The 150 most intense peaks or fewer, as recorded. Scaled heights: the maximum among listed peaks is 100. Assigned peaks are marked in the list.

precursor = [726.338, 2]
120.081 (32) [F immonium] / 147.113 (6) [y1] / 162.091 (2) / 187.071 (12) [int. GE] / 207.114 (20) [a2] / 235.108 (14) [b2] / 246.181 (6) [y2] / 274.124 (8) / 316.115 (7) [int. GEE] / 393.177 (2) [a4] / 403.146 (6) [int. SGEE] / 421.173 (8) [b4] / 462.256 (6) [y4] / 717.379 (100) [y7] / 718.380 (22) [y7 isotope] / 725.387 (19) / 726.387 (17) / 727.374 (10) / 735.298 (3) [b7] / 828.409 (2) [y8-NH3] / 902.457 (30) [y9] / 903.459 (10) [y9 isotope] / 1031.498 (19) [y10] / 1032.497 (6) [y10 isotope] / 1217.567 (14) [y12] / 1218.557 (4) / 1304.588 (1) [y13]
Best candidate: FSGEEGQPSASEVK [99%]
Elemental formula: C61H94N16O25
Calculated monoisotopic mass: 1450.6576 Da
Explained intensity: 84%
Bonds covered: 8 of 13
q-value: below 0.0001
From protein: Polyribonucleotide nucleotidyltransferase (pnp, Q88DW0)
Protein positions: 282-295
Species: Pseudomonas putida
Neutral mass: 1450.661 Da
Residues the ladder does not order: G3-E4, G6-Q7, P8-A10, S11-E12

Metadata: The sample comes from Pseudomonas putida KT2440. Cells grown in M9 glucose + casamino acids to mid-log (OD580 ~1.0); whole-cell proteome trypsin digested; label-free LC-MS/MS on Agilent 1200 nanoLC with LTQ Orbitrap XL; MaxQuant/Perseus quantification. The sample: strain: PaW85 (KT2440 isogenic); material: whole cells; genotype: truA deletion; medium: M9 glucose + casamino acids; time: mid-log phase. The digesting enzyme was trypsin. The instrument used was LTQ Orbitrap XL.